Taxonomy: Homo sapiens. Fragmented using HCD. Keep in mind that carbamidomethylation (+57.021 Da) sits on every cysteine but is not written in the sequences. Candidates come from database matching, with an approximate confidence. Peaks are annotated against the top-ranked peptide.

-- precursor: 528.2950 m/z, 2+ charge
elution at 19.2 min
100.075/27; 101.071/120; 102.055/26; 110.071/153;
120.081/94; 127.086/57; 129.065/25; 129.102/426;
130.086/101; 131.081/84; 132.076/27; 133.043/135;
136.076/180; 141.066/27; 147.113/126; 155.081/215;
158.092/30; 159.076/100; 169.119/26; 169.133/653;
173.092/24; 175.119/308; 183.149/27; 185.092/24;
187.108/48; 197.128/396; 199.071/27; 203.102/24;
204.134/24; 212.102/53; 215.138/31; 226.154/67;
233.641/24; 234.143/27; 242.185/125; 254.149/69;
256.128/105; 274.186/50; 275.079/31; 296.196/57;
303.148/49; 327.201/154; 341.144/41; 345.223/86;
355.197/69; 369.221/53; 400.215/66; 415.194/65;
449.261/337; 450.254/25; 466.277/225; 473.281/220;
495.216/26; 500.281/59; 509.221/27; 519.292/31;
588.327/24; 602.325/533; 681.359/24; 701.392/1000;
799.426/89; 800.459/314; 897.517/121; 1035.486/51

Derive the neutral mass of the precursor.
Subtract 1.00728 from the m/z and multiply the result by 2: 1054.575 Da.

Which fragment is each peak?
175.119 y1 | 274.186 y2 | 345.223 y3 | 473.281 y4 | 602.325 y5 | 701.392 y6 | 800.459 y7 | 897.517 y8 | 449.261 y8^2 | 159.076 b2 | 256.128 b3 | 355.197 b4 | 158.092 y1-NH3 | 141.066 b2-H2O | 131.081 a2 | 327.201 a4 | 519.292 p-H2O^2 | 127.086 GP-CO internal | 155.081 GP internal | 169.133 PV-CO internal | 197.128 PV internal | 254.149 GPV internal | 296.196 PVV internal | 101.071 Imm-Q | 102.055 Imm-E

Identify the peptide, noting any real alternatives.
* TGPVVEQAVR [secure]

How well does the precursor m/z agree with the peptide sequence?
We calculate m/z 528.2958, so the error is -1.6 ppm.

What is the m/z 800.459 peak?
The ion at m/z 800.459 is y7, corresponding to the last 7 residues (VVEQAVR), charge 1+.

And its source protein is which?
Probable ATP-dependent RNA helicase DDX56 (DDX56, Q9NY93), residues 75 to 84.

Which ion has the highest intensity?
The signal at m/z 701.392 is annotated y6: the last 6 residues (VEQAVR), charge 1+.